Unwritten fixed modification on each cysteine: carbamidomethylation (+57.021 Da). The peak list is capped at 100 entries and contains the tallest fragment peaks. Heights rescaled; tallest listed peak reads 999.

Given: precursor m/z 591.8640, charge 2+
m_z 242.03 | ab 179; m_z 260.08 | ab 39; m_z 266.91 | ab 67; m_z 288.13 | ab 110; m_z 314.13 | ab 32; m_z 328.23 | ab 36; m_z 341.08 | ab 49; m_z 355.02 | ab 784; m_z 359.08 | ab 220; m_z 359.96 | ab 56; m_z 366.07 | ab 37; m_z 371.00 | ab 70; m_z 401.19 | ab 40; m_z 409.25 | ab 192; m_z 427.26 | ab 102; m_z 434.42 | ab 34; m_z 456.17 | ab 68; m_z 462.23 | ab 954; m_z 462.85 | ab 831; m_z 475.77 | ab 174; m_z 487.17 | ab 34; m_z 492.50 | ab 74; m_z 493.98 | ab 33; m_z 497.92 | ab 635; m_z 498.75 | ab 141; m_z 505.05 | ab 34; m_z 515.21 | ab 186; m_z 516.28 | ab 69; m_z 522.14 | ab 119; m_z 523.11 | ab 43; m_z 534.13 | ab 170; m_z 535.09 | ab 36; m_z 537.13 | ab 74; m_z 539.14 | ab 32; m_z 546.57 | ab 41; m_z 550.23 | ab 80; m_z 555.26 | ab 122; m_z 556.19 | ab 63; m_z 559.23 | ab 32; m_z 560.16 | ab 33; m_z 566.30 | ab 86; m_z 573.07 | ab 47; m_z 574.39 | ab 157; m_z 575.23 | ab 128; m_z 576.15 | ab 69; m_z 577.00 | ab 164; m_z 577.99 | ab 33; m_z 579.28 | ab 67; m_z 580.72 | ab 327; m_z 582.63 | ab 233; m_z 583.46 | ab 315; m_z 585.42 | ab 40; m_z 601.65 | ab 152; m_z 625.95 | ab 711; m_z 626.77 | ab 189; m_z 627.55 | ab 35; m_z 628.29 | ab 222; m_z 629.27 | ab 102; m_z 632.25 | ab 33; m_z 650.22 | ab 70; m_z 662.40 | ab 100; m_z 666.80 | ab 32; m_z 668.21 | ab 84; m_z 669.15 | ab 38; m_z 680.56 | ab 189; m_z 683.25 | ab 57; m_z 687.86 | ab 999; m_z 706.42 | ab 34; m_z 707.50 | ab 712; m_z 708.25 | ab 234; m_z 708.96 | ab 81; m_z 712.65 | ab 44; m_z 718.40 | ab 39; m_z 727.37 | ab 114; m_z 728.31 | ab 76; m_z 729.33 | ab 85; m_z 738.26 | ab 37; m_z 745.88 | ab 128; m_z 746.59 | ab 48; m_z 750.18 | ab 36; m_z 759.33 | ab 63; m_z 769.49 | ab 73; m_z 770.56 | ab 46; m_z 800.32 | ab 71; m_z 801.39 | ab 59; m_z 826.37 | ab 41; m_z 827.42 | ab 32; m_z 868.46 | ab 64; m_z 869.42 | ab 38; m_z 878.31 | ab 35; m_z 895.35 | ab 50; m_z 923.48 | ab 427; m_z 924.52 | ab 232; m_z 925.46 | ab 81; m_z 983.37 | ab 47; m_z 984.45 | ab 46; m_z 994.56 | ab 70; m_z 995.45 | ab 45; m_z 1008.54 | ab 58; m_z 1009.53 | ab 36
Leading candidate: STAPVVLNLLR, secure
Modified residues: none
Formula: C53H95N15O15
Calculated mass: 1181.7132 Da
Intensity explained: 31%
Cleavages seen: 9 of 10
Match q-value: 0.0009
Precursor neutral mass: 1181.713 Da
Peak assignments:
- 242.03: b3-H2O
- 260.08: b3
- 288.13: y2
- 401.19: y3
- 456.17: b5
- 462.23: y8++
- 497.92: y9++
- 515.21: y4
- 516.28: y4 M+1
- 537.13: b6-H2O
- 555.26: b6
- 582.63: prec-H2O++
- 628.29: y5
- 629.27: y5 M+1
- 650.22: b7-H2O
- 668.21: b7
- 669.15: b7 M+1
- 727.37: y6
- 826.37: y7
- 878.31: b9-NH3
- 895.35: b9
- 923.48: y8
- 924.52: y8 M+1
- 994.56: y9
- 995.45: y9 M+1
- 1008.54: b10
- 1009.53: b10 M+1

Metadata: enzyme=trypsin. Fragmentation was done with CID. Expect fragment mass errors of up to 0.5 m/z.